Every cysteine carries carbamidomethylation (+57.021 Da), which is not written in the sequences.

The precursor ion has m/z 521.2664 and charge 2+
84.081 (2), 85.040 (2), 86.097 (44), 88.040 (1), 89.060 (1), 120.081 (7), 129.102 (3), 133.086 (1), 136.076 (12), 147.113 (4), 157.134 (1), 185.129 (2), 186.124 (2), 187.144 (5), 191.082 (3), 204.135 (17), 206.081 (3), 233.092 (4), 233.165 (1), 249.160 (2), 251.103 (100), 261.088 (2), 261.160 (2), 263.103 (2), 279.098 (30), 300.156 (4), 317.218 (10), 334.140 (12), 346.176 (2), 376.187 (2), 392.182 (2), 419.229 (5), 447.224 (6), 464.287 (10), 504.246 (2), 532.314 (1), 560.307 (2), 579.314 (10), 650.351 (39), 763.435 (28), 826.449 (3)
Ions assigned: 147.113 -> y1 | 204.135 -> y2 | 317.218 -> y3 | 464.287 -> y4 | 579.314 -> y5 | 650.351 -> y6 | 763.435 -> y7 | 279.098 -> b2 | 392.182 -> b3 | 129.102 -> y1-H2O | 186.124 -> y2-H2O | 261.088 -> b2-H2O | 88.040 -> a1 | 251.103 -> a2 | 157.134 -> internal IA-CO | 185.129 -> internal IA | 233.165 -> internal FL-CO | 261.160 -> internal FL | 263.103 -> internal DF | 300.156 -> internal IAD | 334.140 -> internal ADF | 376.187 -> internal DFL | 447.224 -> internal IADF | 84.081 -> imm(K-NH3) | 86.097 -> imm(L/I) | 120.081 -> imm(F) | 136.076 -> imm(Y)
Best hit: DYIADFLGK [99%]
Modifications: none; Formula: C49H72N10O15; Calculated monoisotopic mass: 1040.5179 Da; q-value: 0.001; Protein's organism: Synechocystis sp.; Termini: one end was not made by the enzyme; Order taken from the database: D1-Y2

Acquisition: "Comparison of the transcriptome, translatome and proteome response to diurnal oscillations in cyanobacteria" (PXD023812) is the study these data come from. The sample was obtained from Synechocystis sp. PCC 6803 substr. GT-I. Recorded for this sample: strain: PCC 6803 substrain GT-I; material: cells; medium: BG-11; setting: turbidostat photobioreactor, artificial day-night light regime, 7% CO2. Proteins were subjected to digestion with trypsin. The spectra come from Q Exactive HF, and fragmentation was by HCD.